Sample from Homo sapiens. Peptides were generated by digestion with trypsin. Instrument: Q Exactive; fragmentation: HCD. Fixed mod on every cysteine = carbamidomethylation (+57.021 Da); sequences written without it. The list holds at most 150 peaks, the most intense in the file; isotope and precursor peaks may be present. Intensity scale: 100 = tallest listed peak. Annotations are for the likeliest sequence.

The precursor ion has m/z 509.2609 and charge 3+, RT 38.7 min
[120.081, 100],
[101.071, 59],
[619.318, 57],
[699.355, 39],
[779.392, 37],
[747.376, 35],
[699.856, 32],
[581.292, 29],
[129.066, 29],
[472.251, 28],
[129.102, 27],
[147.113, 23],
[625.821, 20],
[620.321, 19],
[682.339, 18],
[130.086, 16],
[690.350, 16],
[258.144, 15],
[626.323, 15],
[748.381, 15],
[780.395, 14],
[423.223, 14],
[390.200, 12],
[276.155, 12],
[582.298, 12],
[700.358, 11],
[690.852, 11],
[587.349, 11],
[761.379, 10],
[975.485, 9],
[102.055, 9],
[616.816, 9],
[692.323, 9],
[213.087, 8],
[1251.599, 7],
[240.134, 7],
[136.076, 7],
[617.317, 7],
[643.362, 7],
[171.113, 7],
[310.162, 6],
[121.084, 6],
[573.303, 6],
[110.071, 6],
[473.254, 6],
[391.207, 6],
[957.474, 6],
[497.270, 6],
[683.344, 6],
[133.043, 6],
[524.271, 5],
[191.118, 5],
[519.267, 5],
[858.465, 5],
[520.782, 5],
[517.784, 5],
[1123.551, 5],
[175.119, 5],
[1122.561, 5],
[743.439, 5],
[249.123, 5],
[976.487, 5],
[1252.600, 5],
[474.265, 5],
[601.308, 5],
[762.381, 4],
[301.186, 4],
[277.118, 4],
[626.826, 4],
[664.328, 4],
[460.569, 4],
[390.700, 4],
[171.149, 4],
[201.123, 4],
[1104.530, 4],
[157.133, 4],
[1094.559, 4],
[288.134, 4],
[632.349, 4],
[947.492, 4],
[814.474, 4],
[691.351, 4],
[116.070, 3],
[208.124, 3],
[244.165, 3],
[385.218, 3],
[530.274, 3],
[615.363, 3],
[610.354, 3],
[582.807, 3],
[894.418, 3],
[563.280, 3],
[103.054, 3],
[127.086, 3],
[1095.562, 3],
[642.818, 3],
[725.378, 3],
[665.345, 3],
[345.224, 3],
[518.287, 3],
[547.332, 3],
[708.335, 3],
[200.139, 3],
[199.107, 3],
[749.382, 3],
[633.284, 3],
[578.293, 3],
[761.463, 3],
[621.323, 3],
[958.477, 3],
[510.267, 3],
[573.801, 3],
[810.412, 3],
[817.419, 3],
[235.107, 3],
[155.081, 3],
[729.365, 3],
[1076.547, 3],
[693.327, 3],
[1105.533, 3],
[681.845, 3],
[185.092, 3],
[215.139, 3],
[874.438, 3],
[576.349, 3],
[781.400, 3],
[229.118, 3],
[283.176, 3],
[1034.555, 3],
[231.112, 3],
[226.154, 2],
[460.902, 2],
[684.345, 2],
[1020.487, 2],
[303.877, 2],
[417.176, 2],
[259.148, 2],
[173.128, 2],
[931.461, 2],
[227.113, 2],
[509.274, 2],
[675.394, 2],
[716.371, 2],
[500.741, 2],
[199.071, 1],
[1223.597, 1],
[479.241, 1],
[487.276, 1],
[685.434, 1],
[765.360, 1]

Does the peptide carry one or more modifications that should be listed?
Nope.

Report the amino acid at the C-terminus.
Lysine, K.

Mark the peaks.
147.113 y1 +K, 276.155 y2 +E, 423.223 y3 +F, 524.271 y4 +T, 581.292 y5 +G, 682.339 y6 +T, 779.392 y7 +P, 390.200 y7^2+, 894.418 y8 +D, 699.355 y12^2+, 129.066 b2 +GA, 519.267 b5 +FSR, 632.349 b6 +L, 747.376 b7 +D, 129.102 y1-18, 130.086 y1-17, 258.144 y2-18, 563.280 y5-18, 664.328 y6-18, 761.379 y7-18, 573.303 y10-18^2+, 690.350 y12-18^2+, 729.365 b7-18, 101.071 a2, 171.113 int PT-28, 185.092 int DP-28, 199.107 int PT, 201.123 int LD-28, 213.087 int DP, 229.118 int LD, 231.112 int TF-18, 235.107 int FS, 249.123 int TF, 277.118 int FE, 385.218 int RLD, 391.207 int FSR, 472.251 int SRLD, 633.284 int PTGTFE, 102.055 immonium E, 120.081 immonium F, 121.084 immonium F M+1, 259.148 y2-18 M+1, 390.700 y7^2+ M+1, 473.254 int SRLD M+1, 573.801 y10-18^2+ M+1, 582.298 y5 M+1, 683.344 y6 M+1, 684.345 y6 M+2, 690.852 y12-18^2+ M+1, 691.351 y12-18^2+ M+2, 699.856 y12^2+ M+1, 700.358 y12^2+ M+2, 748.381 b7 M+1, 749.382 b7 M+2, 762.381 y7-18 M+1, 780.395 y7 M+1, 781.400 y7 M+2

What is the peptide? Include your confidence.
GAFSRLDPTGTFEK
Est. probability: 99%